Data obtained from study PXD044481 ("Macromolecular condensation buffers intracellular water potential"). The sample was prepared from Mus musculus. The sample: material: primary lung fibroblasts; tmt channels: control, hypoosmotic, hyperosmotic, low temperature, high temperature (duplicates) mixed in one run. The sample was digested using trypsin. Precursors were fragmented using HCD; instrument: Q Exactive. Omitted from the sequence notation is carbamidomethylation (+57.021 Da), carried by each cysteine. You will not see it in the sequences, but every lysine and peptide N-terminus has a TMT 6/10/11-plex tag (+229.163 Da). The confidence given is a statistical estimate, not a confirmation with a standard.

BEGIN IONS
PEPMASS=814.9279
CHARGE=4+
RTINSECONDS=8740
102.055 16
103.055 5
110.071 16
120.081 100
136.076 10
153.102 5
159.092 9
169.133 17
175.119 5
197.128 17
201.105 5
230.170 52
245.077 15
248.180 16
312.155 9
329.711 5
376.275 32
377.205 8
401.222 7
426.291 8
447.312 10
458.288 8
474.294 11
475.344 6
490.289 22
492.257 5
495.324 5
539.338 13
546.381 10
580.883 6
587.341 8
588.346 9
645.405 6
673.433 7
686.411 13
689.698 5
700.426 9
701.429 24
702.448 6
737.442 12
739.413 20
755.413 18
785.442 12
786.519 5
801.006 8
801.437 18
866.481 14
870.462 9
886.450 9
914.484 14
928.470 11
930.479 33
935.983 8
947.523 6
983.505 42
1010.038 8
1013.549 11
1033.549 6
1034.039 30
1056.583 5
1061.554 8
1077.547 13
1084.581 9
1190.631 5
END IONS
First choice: M(ox)LPVDEFLPVMFDKHPMSEYK (0.99)
Formula: C142[13C]12H237N28[15N]3O39S3
Theoretical neutral mass: 3255.6991 Da
Precursor mass error: -5.1 ppm
Explained intensity: 71%
Bonds covered: 16 of 20
Protein match: Procollagen galactosyltransferase 1 (Colgalt1, Q8K297)
Position in protein: 513-533
Taxon: Mus musculus
Marked peaks: 120.081 imm(F) | 230.170 tag ion | 983.505 y_6 | 930.479 b_6 | 376.275 y_1 | 1034.039 y_13^2+ | 490.289 b_2 | 739.413 y_8^2+ | 755.413 y_4 | 801.437 b_5 | 197.128 internal-PV | 169.133 internal-PV-CO | 110.071 imm(H) | 102.055 imm(E) | 245.077 internal-DE | 866.481 b_6-CH4SO | 539.338 y_2 | 686.411 b_4 | 1077.547 b_7 | 737.442 b_5-CH4SO | 1013.549 b_7-CH4SO | 136.076 imm(Y) | 312.155 internal-PVD | 886.450 y_5 | 870.462 y_10^2+ | 935.983 y_11^2+ | 587.341 b_3 | 377.205 b_1 | 426.291 b_2-CH4SO | 947.523 internal-PVMFDK | 495.324 internal-KH | 689.698 y_13^3+ | 1190.631 b_8 | 492.257 y_6^2+